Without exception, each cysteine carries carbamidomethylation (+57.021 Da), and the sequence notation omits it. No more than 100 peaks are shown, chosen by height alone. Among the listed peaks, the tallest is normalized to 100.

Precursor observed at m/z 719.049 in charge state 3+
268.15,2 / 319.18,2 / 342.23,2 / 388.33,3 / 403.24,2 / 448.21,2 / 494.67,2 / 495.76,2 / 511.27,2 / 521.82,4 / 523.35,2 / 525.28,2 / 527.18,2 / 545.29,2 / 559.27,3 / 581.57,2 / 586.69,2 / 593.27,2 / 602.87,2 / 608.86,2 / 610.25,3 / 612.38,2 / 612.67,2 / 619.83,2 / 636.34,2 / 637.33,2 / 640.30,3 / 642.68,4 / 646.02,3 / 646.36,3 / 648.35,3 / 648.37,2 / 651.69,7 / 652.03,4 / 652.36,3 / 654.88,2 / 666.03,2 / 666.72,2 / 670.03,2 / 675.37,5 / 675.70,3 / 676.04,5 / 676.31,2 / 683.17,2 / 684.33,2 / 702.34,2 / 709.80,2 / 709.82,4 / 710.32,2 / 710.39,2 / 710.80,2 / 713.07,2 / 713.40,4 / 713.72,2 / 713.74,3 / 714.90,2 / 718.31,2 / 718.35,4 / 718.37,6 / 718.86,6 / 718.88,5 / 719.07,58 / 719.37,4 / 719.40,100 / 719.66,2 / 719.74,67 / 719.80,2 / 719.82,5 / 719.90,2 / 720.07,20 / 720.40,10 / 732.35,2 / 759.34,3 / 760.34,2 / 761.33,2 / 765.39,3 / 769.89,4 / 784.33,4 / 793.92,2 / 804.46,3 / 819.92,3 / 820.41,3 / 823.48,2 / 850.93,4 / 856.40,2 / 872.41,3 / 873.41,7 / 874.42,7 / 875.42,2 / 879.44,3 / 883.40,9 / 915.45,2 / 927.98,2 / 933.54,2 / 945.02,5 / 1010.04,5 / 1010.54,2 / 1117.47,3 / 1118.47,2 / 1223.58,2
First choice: HEMIESGVINLKDATSKVAL
Match confidence: 99%
Lower-ranked matches: none
Modified residues: none
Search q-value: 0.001
Protein match: ATP synthase F(1) complex subunit beta, mitochondrial (ATP5F1B, P06576)
Position in protein: 248-267
Precursor neutral mass: 2154.125 Da
Marked peaks:
m/z 804.46: y8
m/z 523.35: y10(2+)
m/z 637.33: y12(2+)
m/z 879.44: y17(2+)
m/z 945.02: y18(2+)
m/z 1010.04: y19(2+)
m/z 511.27: b4
m/z 640.30: b5
m/z 784.33: b7
m/z 883.40: b8
m/z 1223.58: b11
m/z 819.92: b15(2+)
m/z 713.40: parent-18(3+)

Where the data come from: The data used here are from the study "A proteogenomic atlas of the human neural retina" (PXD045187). Source organism: Homo sapiens. Recorded for this sample: material: neural retina; clinical group: healthy (no visual impairment). The proteins had been digested by chymotrypsin. The spectra were recorded on timsTOF Pro 2. Expect fragment mass errors of up to 0.5 m/z.